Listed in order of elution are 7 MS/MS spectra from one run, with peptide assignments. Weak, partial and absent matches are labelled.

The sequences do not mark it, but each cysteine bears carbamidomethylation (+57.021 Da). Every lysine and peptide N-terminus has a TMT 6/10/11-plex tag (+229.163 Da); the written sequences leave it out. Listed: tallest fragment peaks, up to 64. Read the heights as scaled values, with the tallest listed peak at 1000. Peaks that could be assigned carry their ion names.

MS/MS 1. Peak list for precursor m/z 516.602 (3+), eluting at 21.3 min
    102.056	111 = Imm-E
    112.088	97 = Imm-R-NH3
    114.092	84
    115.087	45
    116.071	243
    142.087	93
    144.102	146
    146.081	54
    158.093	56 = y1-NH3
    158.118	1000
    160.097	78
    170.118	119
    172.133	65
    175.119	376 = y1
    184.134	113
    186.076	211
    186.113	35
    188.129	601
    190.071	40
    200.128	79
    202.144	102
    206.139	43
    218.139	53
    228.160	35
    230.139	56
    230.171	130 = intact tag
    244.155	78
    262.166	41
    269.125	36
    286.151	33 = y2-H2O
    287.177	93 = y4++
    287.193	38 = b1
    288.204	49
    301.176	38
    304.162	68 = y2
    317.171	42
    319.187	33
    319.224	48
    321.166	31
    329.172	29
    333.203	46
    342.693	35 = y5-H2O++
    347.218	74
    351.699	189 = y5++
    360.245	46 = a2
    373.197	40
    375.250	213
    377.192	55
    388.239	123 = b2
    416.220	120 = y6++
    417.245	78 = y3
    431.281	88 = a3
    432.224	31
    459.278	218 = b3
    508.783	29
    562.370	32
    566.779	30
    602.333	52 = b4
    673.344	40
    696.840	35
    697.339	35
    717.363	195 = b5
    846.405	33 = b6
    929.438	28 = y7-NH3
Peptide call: GTAE(me)DEERLER 90%
Calculated mass: 1546.7790 Da
Backbone bonds with an ion: 10 of 10
Source protein: Carnosine N-methyltransferase (Carnmt1, Q80UY1)

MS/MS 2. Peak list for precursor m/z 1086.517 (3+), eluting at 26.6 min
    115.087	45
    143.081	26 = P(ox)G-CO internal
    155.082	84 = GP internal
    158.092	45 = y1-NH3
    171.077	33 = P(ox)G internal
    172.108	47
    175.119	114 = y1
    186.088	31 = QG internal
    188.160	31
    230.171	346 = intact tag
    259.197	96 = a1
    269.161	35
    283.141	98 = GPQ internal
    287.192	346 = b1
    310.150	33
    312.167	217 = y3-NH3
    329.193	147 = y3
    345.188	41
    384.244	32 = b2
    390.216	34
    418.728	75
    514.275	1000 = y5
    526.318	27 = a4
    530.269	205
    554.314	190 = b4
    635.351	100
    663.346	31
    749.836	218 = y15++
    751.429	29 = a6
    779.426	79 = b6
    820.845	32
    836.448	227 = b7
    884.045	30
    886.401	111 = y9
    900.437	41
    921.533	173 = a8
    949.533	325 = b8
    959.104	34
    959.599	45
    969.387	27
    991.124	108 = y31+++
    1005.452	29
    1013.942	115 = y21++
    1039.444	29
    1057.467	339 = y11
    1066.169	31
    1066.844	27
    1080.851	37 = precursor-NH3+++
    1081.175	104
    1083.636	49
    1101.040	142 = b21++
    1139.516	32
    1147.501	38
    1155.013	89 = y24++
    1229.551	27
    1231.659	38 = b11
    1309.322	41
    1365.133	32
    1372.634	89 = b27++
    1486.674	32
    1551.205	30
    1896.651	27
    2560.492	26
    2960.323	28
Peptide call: GPP(ox)GPQGLPGQP(ox)GTAGEP(ox)GRDGNP(ox)GSDGQPGR 35%

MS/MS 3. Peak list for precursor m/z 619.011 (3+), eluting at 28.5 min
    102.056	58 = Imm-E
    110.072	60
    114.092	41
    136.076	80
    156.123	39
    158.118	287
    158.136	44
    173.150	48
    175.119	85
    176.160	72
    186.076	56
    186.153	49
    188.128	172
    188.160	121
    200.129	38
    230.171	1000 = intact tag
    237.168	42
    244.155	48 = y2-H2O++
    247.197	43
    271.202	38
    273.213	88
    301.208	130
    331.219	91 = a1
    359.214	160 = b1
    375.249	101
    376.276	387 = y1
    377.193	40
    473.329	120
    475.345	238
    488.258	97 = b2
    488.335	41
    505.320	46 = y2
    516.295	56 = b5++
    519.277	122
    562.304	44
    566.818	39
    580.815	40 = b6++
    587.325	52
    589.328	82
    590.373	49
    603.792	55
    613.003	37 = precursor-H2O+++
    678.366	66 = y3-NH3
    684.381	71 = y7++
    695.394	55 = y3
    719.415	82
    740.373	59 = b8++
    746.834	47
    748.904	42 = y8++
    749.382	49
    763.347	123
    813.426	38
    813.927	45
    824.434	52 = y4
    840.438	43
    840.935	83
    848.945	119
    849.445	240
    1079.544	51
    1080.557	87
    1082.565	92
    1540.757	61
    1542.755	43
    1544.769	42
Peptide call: EEGKEEW(kyn)EK 90%
Calculated mass: 1853.9979 Da
Backbone bonds with an ion: 6 of 8
Source protein: Titin (Ttn, A2ASS6)

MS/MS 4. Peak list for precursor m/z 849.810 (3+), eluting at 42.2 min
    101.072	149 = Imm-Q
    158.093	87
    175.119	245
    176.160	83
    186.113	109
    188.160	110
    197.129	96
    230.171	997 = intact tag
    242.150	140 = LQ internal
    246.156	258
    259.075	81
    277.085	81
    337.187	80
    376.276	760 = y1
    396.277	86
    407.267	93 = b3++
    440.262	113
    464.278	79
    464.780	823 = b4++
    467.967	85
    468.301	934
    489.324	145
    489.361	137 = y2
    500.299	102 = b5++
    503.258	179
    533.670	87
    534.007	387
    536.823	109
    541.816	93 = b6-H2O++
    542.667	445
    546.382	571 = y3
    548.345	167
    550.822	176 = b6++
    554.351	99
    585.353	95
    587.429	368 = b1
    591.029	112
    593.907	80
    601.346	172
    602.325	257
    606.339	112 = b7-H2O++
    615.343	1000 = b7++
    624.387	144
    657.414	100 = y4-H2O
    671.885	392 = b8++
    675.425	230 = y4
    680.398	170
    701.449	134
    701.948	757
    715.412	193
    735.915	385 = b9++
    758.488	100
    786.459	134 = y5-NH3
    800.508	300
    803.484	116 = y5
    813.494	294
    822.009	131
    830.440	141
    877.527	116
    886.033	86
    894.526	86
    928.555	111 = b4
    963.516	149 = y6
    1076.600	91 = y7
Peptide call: KPEDATELQLCQEGIK selected as M+1 99%
Calculated mass: 2545.4030 Da
Backbone bonds with an ion: 14 of 15
Source protein: HEAT repeat-containing protein 5A (Heatr5a, Q5PRF0)

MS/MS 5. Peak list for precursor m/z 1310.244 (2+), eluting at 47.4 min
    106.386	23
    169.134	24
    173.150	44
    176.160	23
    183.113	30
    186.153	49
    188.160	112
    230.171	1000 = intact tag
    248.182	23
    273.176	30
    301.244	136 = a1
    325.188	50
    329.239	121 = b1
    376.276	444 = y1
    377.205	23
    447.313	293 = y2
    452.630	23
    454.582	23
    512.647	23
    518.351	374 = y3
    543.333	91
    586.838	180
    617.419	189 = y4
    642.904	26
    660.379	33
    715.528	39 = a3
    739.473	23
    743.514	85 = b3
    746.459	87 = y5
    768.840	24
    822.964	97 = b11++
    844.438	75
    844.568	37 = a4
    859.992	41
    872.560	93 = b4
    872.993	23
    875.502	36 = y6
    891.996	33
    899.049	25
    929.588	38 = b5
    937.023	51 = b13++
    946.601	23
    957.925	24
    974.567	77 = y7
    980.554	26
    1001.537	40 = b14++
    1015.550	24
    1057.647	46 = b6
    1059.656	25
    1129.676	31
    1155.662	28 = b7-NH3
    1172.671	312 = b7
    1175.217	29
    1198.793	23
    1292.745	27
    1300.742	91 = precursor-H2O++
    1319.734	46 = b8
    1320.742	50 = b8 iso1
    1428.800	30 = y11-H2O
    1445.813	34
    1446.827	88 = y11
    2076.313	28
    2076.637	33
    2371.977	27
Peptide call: VGKEGQDFPVQ(deam)VEEVAAK selected as M+1 85%; VGKEGQDFPVQVEEVAAK selected as M+2 5%
The extra dalton could be deamidation or an isotope peak.
Calculated mass: 2617.4572 Da
Backbone bonds with an ion: 14 of 17
Source protein: Obscurin (Obscn, A2AAJ9)

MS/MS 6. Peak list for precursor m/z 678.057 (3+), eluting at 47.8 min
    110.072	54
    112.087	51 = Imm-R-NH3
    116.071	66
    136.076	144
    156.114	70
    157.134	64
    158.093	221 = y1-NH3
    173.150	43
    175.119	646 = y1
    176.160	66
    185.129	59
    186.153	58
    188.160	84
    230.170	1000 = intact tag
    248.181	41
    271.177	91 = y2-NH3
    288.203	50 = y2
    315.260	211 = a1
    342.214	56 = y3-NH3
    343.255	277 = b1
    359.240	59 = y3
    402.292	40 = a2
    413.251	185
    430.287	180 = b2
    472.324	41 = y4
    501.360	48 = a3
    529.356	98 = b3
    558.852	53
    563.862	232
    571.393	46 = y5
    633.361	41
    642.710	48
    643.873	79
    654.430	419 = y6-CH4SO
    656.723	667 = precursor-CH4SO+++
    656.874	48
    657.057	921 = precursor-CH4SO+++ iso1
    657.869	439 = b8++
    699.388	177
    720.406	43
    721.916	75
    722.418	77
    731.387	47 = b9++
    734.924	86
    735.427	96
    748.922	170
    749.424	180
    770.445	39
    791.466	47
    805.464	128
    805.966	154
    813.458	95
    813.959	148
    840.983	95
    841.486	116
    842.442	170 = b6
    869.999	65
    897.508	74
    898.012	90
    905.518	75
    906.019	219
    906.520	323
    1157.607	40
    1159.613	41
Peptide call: LSVTD(-h2o)DKDM(ox)VLALR 40%; LSVTDD(-h2o)KDM(ox)VLALR 40%
Localization is not certain.
Source protein: Nebulin (Neb, A0A571BF58)

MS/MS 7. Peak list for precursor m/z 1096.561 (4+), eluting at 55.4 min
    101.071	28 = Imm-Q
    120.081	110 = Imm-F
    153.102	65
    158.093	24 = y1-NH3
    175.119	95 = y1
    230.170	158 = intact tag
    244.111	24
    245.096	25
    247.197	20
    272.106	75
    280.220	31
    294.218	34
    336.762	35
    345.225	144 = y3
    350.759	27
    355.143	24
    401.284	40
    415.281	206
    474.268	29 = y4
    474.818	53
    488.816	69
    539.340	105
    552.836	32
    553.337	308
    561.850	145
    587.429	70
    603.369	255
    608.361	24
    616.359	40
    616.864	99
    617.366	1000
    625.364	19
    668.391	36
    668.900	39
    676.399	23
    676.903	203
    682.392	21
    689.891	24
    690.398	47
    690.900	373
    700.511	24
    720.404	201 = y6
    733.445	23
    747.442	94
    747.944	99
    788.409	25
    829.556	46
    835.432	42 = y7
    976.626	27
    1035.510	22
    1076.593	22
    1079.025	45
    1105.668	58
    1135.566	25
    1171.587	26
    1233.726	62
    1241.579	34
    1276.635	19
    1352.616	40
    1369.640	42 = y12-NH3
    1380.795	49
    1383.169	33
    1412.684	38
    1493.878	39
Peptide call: MMDFETFLPMLQHISKN(deam)KDTGTYEDFVEGLR selected as M+2 40%; MMDFETFLPMLQ(deam)HISKNKDTGTYEDFVEGLR selected as M+2 15%; MMDFETFLPMLQHISKNKDTGTYEDFVEGLR selected as M+3 5%
The extra dalton could be deamidation or an isotope peak.

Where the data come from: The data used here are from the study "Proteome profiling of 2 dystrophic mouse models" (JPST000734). Source organism: Mus musculus. Conditions of this sample: strain: C57BL/6 background; material: tibialis anterior muscle; health: mixed: healthy and Duchenne muscular dystrophy models; time: 16 weeks of age; multiplexed genotypes: wild type, mdx, mdx52 (3 mice each); fraction: IEF fraction 44. Digest: trypsin. The measurements used Q Exactive as the mass spectrometer and HCD for fragmentation.